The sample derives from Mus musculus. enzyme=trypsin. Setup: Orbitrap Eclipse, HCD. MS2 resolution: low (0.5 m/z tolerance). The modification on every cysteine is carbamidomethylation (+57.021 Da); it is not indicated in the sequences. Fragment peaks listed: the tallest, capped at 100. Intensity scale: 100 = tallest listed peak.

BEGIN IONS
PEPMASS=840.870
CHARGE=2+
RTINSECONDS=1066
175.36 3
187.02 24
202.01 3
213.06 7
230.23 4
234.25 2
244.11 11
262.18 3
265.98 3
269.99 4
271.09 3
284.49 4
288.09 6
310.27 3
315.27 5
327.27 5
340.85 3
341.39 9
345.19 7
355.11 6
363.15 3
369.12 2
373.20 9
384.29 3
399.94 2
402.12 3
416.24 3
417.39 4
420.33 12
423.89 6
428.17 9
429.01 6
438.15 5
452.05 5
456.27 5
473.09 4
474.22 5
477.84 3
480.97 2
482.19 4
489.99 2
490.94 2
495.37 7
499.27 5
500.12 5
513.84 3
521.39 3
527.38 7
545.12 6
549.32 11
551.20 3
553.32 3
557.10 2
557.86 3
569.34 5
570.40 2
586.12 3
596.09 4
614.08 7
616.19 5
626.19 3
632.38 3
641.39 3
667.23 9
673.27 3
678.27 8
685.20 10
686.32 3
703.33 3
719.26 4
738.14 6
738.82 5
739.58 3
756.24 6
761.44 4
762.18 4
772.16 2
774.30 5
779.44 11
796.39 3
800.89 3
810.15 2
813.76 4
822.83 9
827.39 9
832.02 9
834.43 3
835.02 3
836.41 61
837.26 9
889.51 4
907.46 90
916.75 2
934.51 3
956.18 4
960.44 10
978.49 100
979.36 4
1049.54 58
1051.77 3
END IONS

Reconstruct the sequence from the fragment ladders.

The 2+ precursor ion, m/z 840.870, has neutral mass 1679.725 Da.

Reading the y ions from the C-terminus, with water plus a proton (19.018) as the start:
y2 262.18: +243.16 = possibly D + K/Q, or E + N, or G + W, or R + S
y3 363.15: +100.97 = T
y4 420.33: +57.18 = G
y5 549.32: +128.99 = E
y6 678.27: +128.95 = E
y7 779.44: +101.17 = T
y8 836.41: +56.97 = G
y9 907.46: +71.05 = A
y10 978.49: +71.03 = A
y11 1049.54: +71.05 = A
Final y -> MH+: 631.19 = an open gap

From the N-terminus, the b series, with one proton (1.007) as its origin:
b 187.02: +186.01 = possibly W, or A + D, or E + G, or S + V
b 244.11: +57.09 = G
b 373.20: +129.09 = E
b 474.22: +101.02 = T
b 632.38: +158.16 = possibly A + S, or G + T
b 703.33: +70.95 = A
b 774.30: +70.97 = A

Reading, N- to C-terminus: <gap 186.01>GET<gap 158.16>AAAGTEEGT<gap 243.16> (unresolved stretches are given as masses).

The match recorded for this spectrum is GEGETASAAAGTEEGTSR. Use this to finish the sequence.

- GE: calculated 186.064, observed 186.01
- AS: calculated 158.069, observed 158.16
- SR: calculated 243.133, observed 243.16
Its calculated mass is 1679.723 Da, and the precursor gives 1679.725.

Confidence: firm
Identified fragments:
mz,ion
187.02,b2
244.11,b3
262.18,y2
355.11,b4-H2O
363.15,y3
373.20,b4
420.33,y4
456.27,b5-H2O
474.22,b5
549.32,y5
632.38,b7
678.27,y6
685.20,b8-H2O
686.32,b8-H2O M+1
703.33,b8
761.44,y7-H2O
774.30,b9
779.44,y7
827.39,b10-H2O
832.02,parent-H2O++
836.41,y8
837.26,y8 M+1
889.51,y9-H2O
907.46,y9
960.44,y10-H2O
978.49,y10
979.36,y10 M+1
1049.54,y11